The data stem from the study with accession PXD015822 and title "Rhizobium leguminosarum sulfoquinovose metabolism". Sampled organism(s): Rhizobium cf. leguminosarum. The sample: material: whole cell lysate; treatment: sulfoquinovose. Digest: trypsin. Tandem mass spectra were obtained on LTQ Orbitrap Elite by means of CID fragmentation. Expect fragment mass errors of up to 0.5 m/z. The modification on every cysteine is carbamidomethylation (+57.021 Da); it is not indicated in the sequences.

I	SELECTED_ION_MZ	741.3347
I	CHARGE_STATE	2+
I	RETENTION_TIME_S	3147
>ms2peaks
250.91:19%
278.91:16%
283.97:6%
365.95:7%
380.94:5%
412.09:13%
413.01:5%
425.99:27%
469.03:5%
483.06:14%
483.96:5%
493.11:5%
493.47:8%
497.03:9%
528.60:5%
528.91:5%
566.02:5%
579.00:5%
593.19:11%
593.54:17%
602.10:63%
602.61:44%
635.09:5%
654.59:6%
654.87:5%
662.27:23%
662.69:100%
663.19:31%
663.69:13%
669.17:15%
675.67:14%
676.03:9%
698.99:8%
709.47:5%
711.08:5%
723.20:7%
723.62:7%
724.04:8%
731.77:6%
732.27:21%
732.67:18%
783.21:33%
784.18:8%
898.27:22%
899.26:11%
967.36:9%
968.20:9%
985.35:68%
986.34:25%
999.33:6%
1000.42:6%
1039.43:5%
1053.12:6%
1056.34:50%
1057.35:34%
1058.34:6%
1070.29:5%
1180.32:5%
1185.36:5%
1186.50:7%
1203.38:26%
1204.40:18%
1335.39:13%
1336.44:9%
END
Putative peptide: MFFASDNWAGAHK
Confidence in the match: high
Molecular formula: C68H92N18O18S
Calculated mass: 1480.6558 Da
Cleavages seen: 11 of 12
Peaks accounted for: y2 283.97, y4 412.09, y5 483.06, y6 669.17, y7 783.21, y8 898.27, y9 985.35, y9++ 493.11, y10 1056.34, y10++ 528.60, y11 1203.38, y11++ 602.10, y12++ 675.67, b2 278.91, b3 425.99, b4 497.03, b6 698.99, b8 999.33, b9 1070.29, b12 1335.39, y9-H2O 967.36, y11-H2O 1185.36, y11-H2O++ 593.19, b5-H2O 566.02, b11-H2O 1180.32, a2 250.91, a4 469.03, parent-H2O++ 732.27, y5 M+1 483.96, y7 M+1 784.18, y8 M+1 899.26, y9 M+1 986.34, y10 M+1 1057.35, y11 M+1 1204.40, b12 M+1 1336.44